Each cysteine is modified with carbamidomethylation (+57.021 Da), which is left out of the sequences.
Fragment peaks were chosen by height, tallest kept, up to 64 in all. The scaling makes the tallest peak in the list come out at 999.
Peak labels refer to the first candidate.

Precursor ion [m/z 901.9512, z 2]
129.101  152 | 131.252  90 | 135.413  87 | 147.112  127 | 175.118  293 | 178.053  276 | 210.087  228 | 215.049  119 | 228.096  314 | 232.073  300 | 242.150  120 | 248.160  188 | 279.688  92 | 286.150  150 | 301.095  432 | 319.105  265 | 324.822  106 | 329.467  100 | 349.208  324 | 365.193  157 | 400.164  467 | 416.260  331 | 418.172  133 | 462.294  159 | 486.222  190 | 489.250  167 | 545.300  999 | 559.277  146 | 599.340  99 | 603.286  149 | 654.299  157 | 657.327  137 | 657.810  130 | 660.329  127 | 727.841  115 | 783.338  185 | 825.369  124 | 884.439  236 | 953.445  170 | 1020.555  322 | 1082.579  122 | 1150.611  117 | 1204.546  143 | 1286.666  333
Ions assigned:
mz,ion
147.11,y1
248.16,y2
349.21,y3
462.29,y4
599.34,y5
1020.56,y9
1286.67,y11
232.07,b2
319.11,b3
418.17,b4
654.30,b6
783.34,b7
953.45,b9
1204.55,b11
727.84,b13 2+
129.10,y1-H2O
301.10,b3-H2O
400.16,b4-H2O
365.19,int. LHN
Proposed sequence: ACSVVHEGLHNHLTTK
Probability correct: 99%
Molecular formula: C76H123N25O24S; Error: -0.8 ppm; Share of listed intensity explained: 46%; Backbone bonds with an ion: 12 of 15; Specificity: one end was not made by the enzyme; Residues the ladder does not order: A1-C2, G8-L9, H10-N11

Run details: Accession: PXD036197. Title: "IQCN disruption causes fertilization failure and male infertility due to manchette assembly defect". Source organism: Mus musculus. Experimental condition: strain: C57BL/6J; material: testis; time: 8 weeks of age; extract: calmodulin immunoprecipitation eluate. Proteolysis: trypsin. Data were collected on Q Exactive HF. The software merged each recognised isotope cluster into one peak at charge 1.